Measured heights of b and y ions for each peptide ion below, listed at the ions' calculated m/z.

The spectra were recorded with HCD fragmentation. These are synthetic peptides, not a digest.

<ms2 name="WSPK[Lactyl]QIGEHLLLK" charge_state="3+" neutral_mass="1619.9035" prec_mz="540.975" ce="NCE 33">
<ions>
<p mz="147.113" rel="932" ion="y1"/>
<p mz="260.197" rel="498" ion="y2"/>
<p mz="274.119" rel="438" ion="b2"/>
<p mz="373.281" rel="257" ion="y3"/>
<p mz="405.248" rel="165" ion="y7++"/>
<p mz="486.365" rel="161" ion="y4"/>
<p mz="571.287" rel="184" ion="b4"/>
<p mz="623.424" rel="359" ion="y5"/>
<p mz="625.877" rel="241" ion="y10++"/>
<p mz="674.403" rel="999" ion="y11++"/>
<p mz="717.919" rel="147" ion="y12++"/>
<p mz="809.488" rel="894" ion="y7"/>
<p mz="922.572" rel="652" ion="y8"/>
<p mz="1050.631" rel="381" ion="y9"/>
<p mz="1250.747" rel="213" ion="y10"/>
</ions>
</ms2>

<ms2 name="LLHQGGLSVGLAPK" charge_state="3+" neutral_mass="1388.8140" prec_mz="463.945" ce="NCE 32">
<ions>
<p mz="147.113" rel="361" ion="y1"/>
<p mz="214.647" rel="20" ion="y4++"/>
<p mz="227.175" rel="26" ion="b2"/>
<p mz="244.166" rel="981" ion="y2"/>
<p mz="292.692" rel="19" ion="y6++"/>
<p mz="303.672" rel="35" ion="b6++"/>
<p mz="315.203" rel="257" ion="y3"/>
<p mz="336.208" rel="18" ion="y7++"/>
<p mz="364.234" rel="122" ion="b3"/>
<p mz="421.261" rel="59" ion="y9++"/>
<p mz="428.287" rel="106" ion="y4"/>
<p mz="453.264" rel="38" ion="b9++"/>
<p mz="481.775" rel="13" ion="b10++"/>
<p mz="485.308" rel="999" ion="y5"/>
<p mz="492.293" rel="60" ion="b4"/>
<p mz="549.314" rel="56" ion="b5"/>
<p mz="573.835" rel="50" ion="b12++"/>
<p mz="582.330" rel="61" ion="y12++"/>
<p mz="584.377" rel="237" ion="y6"/>
<p mz="606.336" rel="320" ion="b6"/>
<p mz="671.409" rel="337" ion="y7"/>
<p mz="719.420" rel="162" ion="b7"/>
<p mz="806.452" rel="180" ion="b8"/>
<p mz="962.542" rel="6" ion="b10"/>
</ions>
</ms2>

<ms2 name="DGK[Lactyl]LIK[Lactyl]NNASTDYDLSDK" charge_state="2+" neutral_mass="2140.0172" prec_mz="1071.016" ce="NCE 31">
<ions>
<p mz="147.113" rel="50" ion="y1"/>
<p mz="173.056" rel="14" ion="b2"/>
<p mz="262.140" rel="53" ion="y2"/>
<p mz="349.172" rel="100" ion="y3"/>
<p mz="373.172" rel="999" ion="b3"/>
<p mz="462.256" rel="82" ion="y4"/>
<p mz="486.256" rel="415" ion="b4"/>
<p mz="577.283" rel="95" ion="y5"/>
<p mz="599.340" rel="114" ion="b5"/>
<p mz="740.346" rel="111" ion="y6"/>
<p mz="771.850" rel="30" ion="y13++"/>
<p mz="799.456" rel="92" ion="b6"/>
<p mz="855.373" rel="42" ion="y7"/>
<p mz="884.934" rel="10" ion="y15++"/>
<p mz="913.499" rel="12" ion="b7"/>
<p mz="956.421" rel="47" ion="y8"/>
<p mz="1013.502" rel="19" ion="y17++"/>
<p mz="1027.542" rel="11" ion="b8"/>
<p mz="1043.453" rel="164" ion="y9"/>
<p mz="1098.579" rel="22" ion="b9"/>
<p mz="1114.490" rel="117" ion="y10"/>
<p mz="1228.533" rel="86" ion="y11"/>
<p mz="1342.576" rel="219" ion="y12"/>
<p mz="1401.686" rel="7" ion="b12"/>
<p mz="1542.692" rel="239" ion="y13"/>
<p mz="1655.776" rel="65" ion="y14"/>
<p mz="1768.860" rel="7" ion="y15"/>
<p mz="1792.860" rel="18" ion="b15"/>
</ions>
</ms2>

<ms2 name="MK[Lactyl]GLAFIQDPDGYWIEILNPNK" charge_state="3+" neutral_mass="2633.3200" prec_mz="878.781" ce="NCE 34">
<ions>
<p mz="147.113" rel="516" ion="y1"/>
<p mz="261.156" rel="266" ion="y2"/>
<p mz="332.164" rel="248" ion="b2"/>
<p mz="358.208" rel="999" ion="y3"/>
<p mz="389.185" rel="428" ion="b3"/>
<p mz="472.251" rel="653" ion="y4"/>
<p mz="502.269" rel="204" ion="b4"/>
<p mz="573.307" rel="150" ion="b5"/>
<p mz="585.336" rel="311" ion="y5"/>
<p mz="698.420" rel="278" ion="y6"/>
<p mz="720.375" rel="422" ion="b6"/>
<p mz="827.462" rel="542" ion="y7"/>
<p mz="833.459" rel="181" ion="b7"/>
<p mz="901.441" rel="202" ion="y15++"/>
<p mz="940.546" rel="320" ion="y8"/>
<p mz="1126.625" rel="288" ion="y9"/>
<p mz="1508.709" rel="198" ion="b13"/>
<p mz="1558.790" rel="189" ion="y13"/>
</ions>
</ms2>

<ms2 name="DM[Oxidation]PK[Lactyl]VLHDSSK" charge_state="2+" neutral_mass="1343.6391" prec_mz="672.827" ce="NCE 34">
<ions>
<p mz="147.113" rel="363" ion="y1"/>
<p mz="234.145" rel="91" ion="y2"/>
<p mz="263.070" rel="312" ion="b2"/>
<p mz="321.177" rel="166" ion="y3"/>
<p mz="436.204" rel="168" ion="y4"/>
<p mz="541.796" rel="908" ion="y9++"/>
<p mz="560.238" rel="36" ion="b4"/>
<p mz="573.263" rel="386" ion="y5"/>
<p mz="686.347" rel="389" ion="y6"/>
<p mz="785.415" rel="332" ion="y7"/>
<p mz="985.531" rel="96" ion="y8"/>
<p mz="1082.584" rel="999" ion="y9"/>
</ions>
</ms2>

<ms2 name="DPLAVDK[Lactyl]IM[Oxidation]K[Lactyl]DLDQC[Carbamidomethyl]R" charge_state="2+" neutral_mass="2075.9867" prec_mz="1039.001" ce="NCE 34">
<ions>
<p mz="175.119" rel="948" ion="y1"/>
<p mz="213.087" rel="443" ion="b2"/>
<p mz="326.171" rel="912" ion="b3"/>
<p mz="397.208" rel="999" ion="b4"/>
<p mz="496.277" rel="269" ion="b5"/>
<p mz="811.420" rel="235" ion="b7"/>
</ions>
</ms2>